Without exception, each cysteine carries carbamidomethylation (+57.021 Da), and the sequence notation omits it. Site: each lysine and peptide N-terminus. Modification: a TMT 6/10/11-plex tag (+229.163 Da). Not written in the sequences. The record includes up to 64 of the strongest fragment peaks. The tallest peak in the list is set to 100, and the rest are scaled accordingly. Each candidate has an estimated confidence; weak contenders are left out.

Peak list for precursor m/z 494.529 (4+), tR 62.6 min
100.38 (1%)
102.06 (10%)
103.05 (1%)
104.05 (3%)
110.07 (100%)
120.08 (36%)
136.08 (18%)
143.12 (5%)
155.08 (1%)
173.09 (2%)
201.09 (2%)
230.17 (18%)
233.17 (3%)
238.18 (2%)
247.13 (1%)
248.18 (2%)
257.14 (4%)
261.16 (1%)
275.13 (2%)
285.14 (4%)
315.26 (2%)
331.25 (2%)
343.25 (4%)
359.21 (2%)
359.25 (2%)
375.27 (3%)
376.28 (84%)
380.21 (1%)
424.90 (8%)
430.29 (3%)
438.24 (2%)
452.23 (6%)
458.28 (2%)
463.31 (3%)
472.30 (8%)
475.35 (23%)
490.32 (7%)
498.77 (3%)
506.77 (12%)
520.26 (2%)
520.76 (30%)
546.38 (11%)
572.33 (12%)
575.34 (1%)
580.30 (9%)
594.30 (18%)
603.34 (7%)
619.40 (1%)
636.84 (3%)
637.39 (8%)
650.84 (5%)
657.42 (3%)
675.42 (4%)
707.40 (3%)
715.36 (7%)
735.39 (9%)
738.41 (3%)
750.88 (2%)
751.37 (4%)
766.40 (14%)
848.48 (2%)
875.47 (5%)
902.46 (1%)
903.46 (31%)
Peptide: IEMYHHFIEAVK, 99%
PTMs: only the fixed ones; Elemental formula: C87[13C]8H145N19[15N]2O22S; Calculated mass: 1974.0803 Da; Explained intensity: 81%; Bonds covered: 11 of 11; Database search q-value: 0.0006; Order not fixed by the main ion series: none
Fragment assignments:
376.28: y1
475.35: y2
238.18: y2^2
546.38: y3
675.42: y4
343.25: b1
472.30: b2
603.34: b3
766.40: b4
903.46: b5
452.23: b5^2
520.76: b6^2
594.30: b7^2
650.84: b8^2
715.36: b9^2
750.88: b10^2
359.25: y1-17
657.42: y4-18
315.26: a1
575.34: a3
738.41: a4
875.47: a5
173.09: internal-EA-28
201.09: internal-EA
233.17: internal-FI-28
247.13: internal-HH-28
257.14: internal-HF-28
261.16: internal-FI
275.13: internal-HH
285.14: internal-HF
102.06: immonium E
104.05: immonium M
110.07: immonium H
120.08: immonium F
136.08: immonium Y
230.17: intact tag

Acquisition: The specimen is from Oreochromis niloticus niloticus. Nile tilapia were infected with a virulent Streptococcus agalactiae strain (HN016) or its attenuated passage-derived strain (YM001), alongside uninfected controls, to study how the pathogen causes acute meningitis. Host tissues were analysed by TMT-labelled quantitative proteomics with high-pH peptide fractionation. Sample details: fraction: 5. The peptides come from proteins digested with trypsin. Instrument used: Q Exactive. Fragmentation used: HCD.